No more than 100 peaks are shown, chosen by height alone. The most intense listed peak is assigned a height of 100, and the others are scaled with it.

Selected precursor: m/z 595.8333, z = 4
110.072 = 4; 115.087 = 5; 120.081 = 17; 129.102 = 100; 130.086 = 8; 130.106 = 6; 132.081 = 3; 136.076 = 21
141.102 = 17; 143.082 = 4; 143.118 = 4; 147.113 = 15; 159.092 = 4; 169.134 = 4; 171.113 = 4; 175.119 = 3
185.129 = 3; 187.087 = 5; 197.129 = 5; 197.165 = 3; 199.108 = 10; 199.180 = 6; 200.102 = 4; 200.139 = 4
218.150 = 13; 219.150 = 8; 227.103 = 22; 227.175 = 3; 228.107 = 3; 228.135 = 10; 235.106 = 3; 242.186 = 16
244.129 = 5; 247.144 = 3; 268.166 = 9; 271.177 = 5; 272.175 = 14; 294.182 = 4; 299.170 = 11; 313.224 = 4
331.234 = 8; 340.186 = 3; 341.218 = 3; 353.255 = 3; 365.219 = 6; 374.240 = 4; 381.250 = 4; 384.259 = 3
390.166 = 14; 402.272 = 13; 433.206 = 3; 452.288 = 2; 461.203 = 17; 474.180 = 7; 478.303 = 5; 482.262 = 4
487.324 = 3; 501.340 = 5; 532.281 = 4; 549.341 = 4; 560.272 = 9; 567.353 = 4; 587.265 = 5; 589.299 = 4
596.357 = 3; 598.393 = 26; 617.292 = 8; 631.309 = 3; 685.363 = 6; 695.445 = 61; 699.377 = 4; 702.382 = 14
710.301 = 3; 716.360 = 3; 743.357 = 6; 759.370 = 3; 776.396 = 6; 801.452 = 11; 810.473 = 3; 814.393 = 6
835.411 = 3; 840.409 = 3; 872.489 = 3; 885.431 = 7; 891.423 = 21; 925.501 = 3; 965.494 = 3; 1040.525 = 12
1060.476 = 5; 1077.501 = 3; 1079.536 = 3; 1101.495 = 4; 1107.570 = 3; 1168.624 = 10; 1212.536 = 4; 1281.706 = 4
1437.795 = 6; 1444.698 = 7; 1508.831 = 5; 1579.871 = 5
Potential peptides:
  LKPEYAVAAGVLKN[Deamidated]DDPPVALAK, secure
Modifications: deamidation on N14 | Molecular formula: C109H178N26O33 | Calculated monoisotopic mass: 2379.3050 Da | Precursor mass error: -0.4 ppm | Matched intensity: 61% | Observed mass: 2379.304 Da | Residues the ladder does not order: L1-K2, P3-A6, G10-V11
Fragment ions: y1-H2O at 129.102, y1-NH3 at 130.086, y1-H2O+i at 130.106, immonium Y at 136.076, y1 at 147.113, int. AAG at 200.102, y2-H2O at 200.139, y2 at 218.150, int. AGV at 228.135, b2 at 242.186, int. PVA at 268.166, int. PPV at 294.182, int. VAAG at 299.170, y3-H2O at 313.224, y3 at 331.234, int. AGVL at 341.218, int. PPVA at 365.219, int. PVAL at 381.250, y4-H2O at 384.259, int. PEY at 390.166, y4 at 402.272, int. PVALA at 452.288, int. PEYA at 461.203, int. KN[Deamidated]DD at 474.180, int. PPVAL at 478.303, y5 at 501.340, int. PPVALA at 549.341, int. PEYAV at 560.272, y6 at 598.393, int. PEYAVA at 631.309, y7 at 695.445, b6 at 702.382, b7 at 801.452, y8 at 810.473, b8 at 872.489, y9 at 925.501, y10 at 1040.525, y11 at 1168.624, y12 at 1281.706, y14 at 1437.795, y15 at 1508.831, y16 at 1579.871

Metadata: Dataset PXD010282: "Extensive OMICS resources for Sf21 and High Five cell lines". The study covers Spodoptera frugiperda and Trichoplusia ni. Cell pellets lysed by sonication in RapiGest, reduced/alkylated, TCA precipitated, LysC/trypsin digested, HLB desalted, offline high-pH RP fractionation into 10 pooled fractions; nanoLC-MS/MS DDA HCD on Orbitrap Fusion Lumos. Recorded for this sample: strain: Sf21; material: cells; extract: tryptic peptides, high pH reversed-phase prefractionated; method: MaxQuant Andromeda peak list, HCD FTMS. Digested with trypsin. Where isotope peaks gave a fragment's charge, it was converted to its singly charged m/z.